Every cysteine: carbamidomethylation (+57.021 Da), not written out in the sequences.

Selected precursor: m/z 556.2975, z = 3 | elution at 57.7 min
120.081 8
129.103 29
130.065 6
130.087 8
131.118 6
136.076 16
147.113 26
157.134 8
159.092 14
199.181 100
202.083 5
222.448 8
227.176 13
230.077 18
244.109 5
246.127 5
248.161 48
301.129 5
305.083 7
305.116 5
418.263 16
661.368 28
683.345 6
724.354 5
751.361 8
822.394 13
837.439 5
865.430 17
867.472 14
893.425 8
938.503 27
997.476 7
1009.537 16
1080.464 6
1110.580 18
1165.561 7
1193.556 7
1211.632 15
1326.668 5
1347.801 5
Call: no peptide assigned

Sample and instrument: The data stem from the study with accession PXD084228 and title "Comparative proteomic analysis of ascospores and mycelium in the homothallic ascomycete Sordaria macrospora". Sample from Sordaria macrospora. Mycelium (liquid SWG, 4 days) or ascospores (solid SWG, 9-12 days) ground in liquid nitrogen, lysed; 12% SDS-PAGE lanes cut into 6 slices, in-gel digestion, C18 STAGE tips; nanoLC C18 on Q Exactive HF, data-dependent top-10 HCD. The digest was prepared with trypsin. The instrument in this experiment was Q Exactive HF; ions were fragmented by HCD.